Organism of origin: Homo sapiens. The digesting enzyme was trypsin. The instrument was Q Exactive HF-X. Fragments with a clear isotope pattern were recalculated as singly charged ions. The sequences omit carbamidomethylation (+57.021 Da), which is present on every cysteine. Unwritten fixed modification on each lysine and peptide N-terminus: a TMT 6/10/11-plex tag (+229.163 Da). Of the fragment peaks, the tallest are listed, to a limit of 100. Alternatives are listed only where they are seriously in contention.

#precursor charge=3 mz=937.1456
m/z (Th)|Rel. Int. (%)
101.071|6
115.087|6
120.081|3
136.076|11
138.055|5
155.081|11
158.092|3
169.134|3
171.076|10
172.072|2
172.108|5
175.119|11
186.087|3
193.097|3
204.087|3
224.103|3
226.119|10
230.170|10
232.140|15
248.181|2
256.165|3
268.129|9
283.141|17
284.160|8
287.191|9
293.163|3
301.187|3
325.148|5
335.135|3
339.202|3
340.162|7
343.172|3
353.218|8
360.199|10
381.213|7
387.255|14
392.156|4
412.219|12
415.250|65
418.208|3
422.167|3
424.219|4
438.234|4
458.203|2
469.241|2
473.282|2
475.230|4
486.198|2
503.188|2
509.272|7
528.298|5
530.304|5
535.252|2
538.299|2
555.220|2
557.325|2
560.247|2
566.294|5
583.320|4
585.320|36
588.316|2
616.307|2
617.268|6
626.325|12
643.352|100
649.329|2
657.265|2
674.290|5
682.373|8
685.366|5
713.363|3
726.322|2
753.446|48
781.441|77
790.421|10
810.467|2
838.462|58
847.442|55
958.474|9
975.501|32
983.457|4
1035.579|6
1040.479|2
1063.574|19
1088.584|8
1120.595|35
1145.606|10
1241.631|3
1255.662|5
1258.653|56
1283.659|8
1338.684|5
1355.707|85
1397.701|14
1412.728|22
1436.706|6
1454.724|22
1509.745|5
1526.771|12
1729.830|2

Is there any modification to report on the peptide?
Yes. On the peptide: oxidation on P3, oxidation on P15 and oxidation on P21.

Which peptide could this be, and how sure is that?
GQP(ox)GPVGPQGYNGPP(ox)GLQGFP(ox)GLQGR
Confidence: probable, 90%

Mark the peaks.
* 101.071 = Imm-Q
* 120.081 = Imm-F
* 136.076 = Imm-Y
* 155.081 = GP internal
* 158.092 = y1-NH3
* 171.076 = P(ox)G internal
* 172.072 = NG internal
* 175.119 = y1
* 186.087 = QG internal
* 226.119 = PQ internal
* 230.170 = whole tag
* 232.140 = y2
* 268.129 = P(ox)GP internal
* 283.141 = GPQ internal
* 284.160 = P(ox)GL internal
* 287.191 = b1
* 325.148 = GPP(ox)G internal
* 335.135 = GYN internal
* 340.162 = GPQG internal
* 343.172 = y3-NH3
* 360.199 = y3
* 381.213 = PP(ox)GL internal
* 387.255 = a2
* 392.156 = GYNG internal
* 412.219 = P(ox)GLQ internal
* 415.250 = b2
* 424.219 = P(ox)GPVG internal
* 469.241 = P(ox)GLQG internal
* 473.282 = y4
* 509.272 = PP(ox)GLQ internal
* 528.298 = b3
* 530.304 = y5
* 557.325 = a4
* 560.247 = PQGYN internal
* 566.294 = PP(ox)GLQG internal
* 585.320 = b4
* 616.307 = P(ox)GLQGF internal
* 617.268 = PQGYNG internal
* 626.325 = y6-NH3
* 643.352 = y6
* 682.373 = b5
* 753.446 = a6
* 781.441 = b6
* 790.421 = y7
* 810.467 = a7
* 838.462 = b7
* 847.442 = y8
* 958.474 = y9-NH3
* 975.501 = y9
* 1035.579 = a9
* 1063.574 = b9
* 1088.584 = y10
* 1120.595 = b10
* 1145.606 = y11
* 1241.631 = y12-NH3
* 1255.662 = a11
* 1258.653 = y12
* 1283.659 = b11
* 1338.684 = y13-NH3
* 1355.707 = y13
* 1397.701 = b12
* 1412.728 = y14
* 1436.706 = b13-H2O
* 1454.724 = b13
* 1509.745 = y15-NH3
* 1526.771 = y15
* 1729.830 = y17-NH3